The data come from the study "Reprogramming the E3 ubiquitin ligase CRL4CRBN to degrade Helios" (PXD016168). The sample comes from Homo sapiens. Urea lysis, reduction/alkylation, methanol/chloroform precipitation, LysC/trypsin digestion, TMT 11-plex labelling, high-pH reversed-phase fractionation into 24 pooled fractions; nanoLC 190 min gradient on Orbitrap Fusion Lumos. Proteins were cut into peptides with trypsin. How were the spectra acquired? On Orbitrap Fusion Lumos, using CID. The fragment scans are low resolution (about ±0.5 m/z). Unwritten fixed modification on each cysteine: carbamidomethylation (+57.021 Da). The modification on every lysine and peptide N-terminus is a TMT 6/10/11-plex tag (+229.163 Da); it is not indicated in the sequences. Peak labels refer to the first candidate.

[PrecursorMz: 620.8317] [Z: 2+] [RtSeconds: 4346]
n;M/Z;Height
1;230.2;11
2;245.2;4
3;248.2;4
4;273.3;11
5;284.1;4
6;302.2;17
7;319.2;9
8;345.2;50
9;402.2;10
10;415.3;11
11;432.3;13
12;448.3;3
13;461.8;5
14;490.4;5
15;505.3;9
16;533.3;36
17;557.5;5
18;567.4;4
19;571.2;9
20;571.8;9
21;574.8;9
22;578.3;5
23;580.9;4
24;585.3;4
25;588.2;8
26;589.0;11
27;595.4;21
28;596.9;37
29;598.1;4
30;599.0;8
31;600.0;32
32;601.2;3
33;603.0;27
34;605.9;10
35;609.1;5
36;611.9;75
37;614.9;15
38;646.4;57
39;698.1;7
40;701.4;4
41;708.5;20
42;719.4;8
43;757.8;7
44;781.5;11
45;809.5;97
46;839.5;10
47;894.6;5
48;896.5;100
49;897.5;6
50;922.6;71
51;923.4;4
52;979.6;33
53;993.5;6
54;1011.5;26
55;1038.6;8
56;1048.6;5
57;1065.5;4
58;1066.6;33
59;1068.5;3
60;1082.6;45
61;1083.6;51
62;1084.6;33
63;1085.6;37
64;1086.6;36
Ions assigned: 319.2 is y3+ +GSR | 432.3 is y4+ +L | 595.4 is y5+ +Y | 708.5 is y6+ +L | 839.5 is y7+ +M | 896.5 is y8+ +G | 345.2 is b1+ +D | 402.2 is b2+ +G | 533.3 is b3+ +M | 646.4 is b4+ +L | 809.5 is b5+ +Y | 922.6 is b6+ +L | 979.6 is b7+ +G | 1066.6 is b8+ +S | 245.2 is y2-NH3+ | 302.2 is y3-NH3+ | 415.3 is y4-NH3+ | 578.3 is y5-NH3+ | 1048.6 is b8-H2O+ | 505.3 is a3+ | 781.5 is a5+ | 894.6 is a6+ | 1038.6 is a8+ | 611.9 is precursor-H2O++ | 897.5 is y8+ M+1 | 923.4 is b6+ M+1
Top candidate: DGMLYLGSR
Posterior probability: 99%
Runners-up: -
Molecular formula: C51[13C]4H90N13[15N]O16S; Backbone bonds with an ion: 8 of 8; Source protein: E3 ubiquitin-protein ligase ZNRF1 (ZNRF1, Q8ND25); Residues: 113-121; Observed mass: 1239.649 Da